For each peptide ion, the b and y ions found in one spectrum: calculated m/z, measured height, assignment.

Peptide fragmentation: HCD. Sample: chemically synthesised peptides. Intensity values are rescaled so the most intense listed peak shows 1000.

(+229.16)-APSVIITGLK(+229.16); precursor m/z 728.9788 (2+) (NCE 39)
peak 301.207 1000 b1
peak 584.361 570 b4
peak 647.429 550 y4
peak 376.276 510 y1
peak 546.381 430 y3
peak 697.445 430 b5
peak 485.292 360 b3
peak 760.513 350 y5
peak 1156.750 190 y9
peak 873.597 180 y6
peak 489.360 150 y2
peak 810.529 150 b6
peak 398.260 90 b2
peak 911.576 70 b7
peak 968.598 60 b8
peak 972.665 40 y7
peak 1059.698 40 y8
peak 1081.682 20 b9

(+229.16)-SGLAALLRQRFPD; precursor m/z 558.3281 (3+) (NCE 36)
peak 558.320 1000 y9++
peak 231.098 49 y2
peak 629.382 49 b5
peak 487.308 20 b3
peak 742.466 15 b6
peak 662.326 11 y5
peak 506.329 11 b8++
peak 378.166 8 y3
peak 678.891 7 y12++
peak 648.409 6 b10++
peak 570.359 6 b9++
peak 374.224 5 b2
peak 534.267 4 y4
peak 317.202 3 b1
peak 593.838 2 y10++
peak 466.259 1 y7++
peak 522.801 1 y8++
peak 855.550 1 b7

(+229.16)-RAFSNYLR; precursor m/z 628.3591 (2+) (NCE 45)
peak 175.119 1000 y1
peak 805.452 300 b5
peak 403.230 260 b5++
peak 870.447 180 y7
peak 386.271 130 b1
peak 799.410 80 y6
peak 288.203 70 y2
peak 652.341 70 y5
peak 691.409 60 b4
peak 968.515 60 b6
peak 346.208 50 b4++
peak 451.266 50 y3
peak 484.761 50 b6++
peak 565.309 40 y4
peak 283.158 20 y4++
peak 457.308 20 b2
peak 541.303 20 b7++
peak 604.377 20 b3

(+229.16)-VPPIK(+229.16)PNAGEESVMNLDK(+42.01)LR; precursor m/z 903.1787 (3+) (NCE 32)
peak 1190.149 1000 y19++
peak 329.239 970 b1
peak 458.309 170 y3
peak 497.347 130 b5++
peak 1030.571 70 y8
peak 1125.614 70 b17++
peak 1141.622 70 y18++
peak 175.119 60 y1
peak 731.445 50 b10++
peak 795.966 50 b11++
peak 839.482 50 b12++
peak 1117.603 50 y9
peak 638.413 40 b8++
peak 800.462 40 y6
peak 1036.554 40 y16++
peak 1714.843 40 y15
peak 573.336 30 y4
peak 602.895 30 b7++
peak 889.017 30 b13++
peak 1246.646 30 y10
peak 1267.209 30 b19++
peak 426.291 20 b2
peak 636.428 20 b4
peak 666.924 20 b9++
peak 686.420 20 y5
peak 857.925 20 y15++
peak 954.537 20 b14++
peak 1011.558 20 b15++
peak 1068.100 20 b16++
peak 1093.096 20 y17++
peak 1432.710 20 y12
peak 1503.747 20 y13
peak 288.203 10 y2
peak 993.686 10 b5

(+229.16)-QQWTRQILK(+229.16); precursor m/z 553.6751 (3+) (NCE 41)
peak 489.360 1000 y2
peak 376.276 940 y1
peak 486.287 780 b2
peak 358.229 540 b1
peak 672.367 380 b3
peak 651.398 370 y8++
peak 602.444 360 y3
peak 465.261 300 b5++
peak 730.502 270 y4
peak 773.414 240 b4
peak 529.291 190 b6++
peak 585.833 140 b7++
peak 642.375 100 b8++
peak 587.369 90 y7++
peak 494.329 70 y6++
peak 929.515 70 b5
peak 443.805 30 y5++
peak 1283.742 30 b8
peak 1170.658 20 b7
peak 245.184 10 y2++